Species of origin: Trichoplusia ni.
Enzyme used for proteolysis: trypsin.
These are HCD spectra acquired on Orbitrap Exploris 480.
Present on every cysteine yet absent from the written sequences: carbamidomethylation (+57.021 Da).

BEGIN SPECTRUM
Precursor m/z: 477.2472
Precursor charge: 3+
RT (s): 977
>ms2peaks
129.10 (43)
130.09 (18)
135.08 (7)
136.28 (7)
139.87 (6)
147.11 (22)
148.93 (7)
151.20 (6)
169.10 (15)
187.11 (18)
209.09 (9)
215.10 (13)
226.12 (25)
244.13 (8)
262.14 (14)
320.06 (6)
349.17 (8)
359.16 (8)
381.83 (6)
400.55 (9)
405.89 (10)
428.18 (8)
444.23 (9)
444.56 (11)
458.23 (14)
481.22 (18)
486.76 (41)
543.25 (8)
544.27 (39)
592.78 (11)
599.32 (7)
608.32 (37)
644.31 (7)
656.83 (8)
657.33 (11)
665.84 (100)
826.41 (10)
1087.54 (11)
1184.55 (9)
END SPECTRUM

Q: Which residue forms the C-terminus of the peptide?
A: Lysine [K].

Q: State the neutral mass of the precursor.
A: From (m/z − 1.00728) × 3 we get 1428.720 Da.

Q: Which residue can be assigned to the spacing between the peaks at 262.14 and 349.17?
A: The two peaks differ by 87.03; this matches serine (S), residue mass 87.03.

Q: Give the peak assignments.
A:
147.11  y1 +K
262.14  y2 +D
349.17  y3 +S
486.76  y8++
1087.54  y9 +D
544.27  y9++
608.32  y10++ +K
665.84  y11++ +D
444.23  y11+++
215.10  b2 +VD
458.23  b4 +KD
129.10  y1-H2O
130.09  y1-NH3
244.13  y2-H2O
599.32  y10-H2O++
656.83  y11-H2O++
657.33  y11-NH3++
187.11  a2
226.12  internal PQ
359.16  internal DKD
428.18  internal PQSD
444.56  y11+++ isotope

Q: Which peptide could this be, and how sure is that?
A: VDKDERLPQSDK
P(correct): 0.99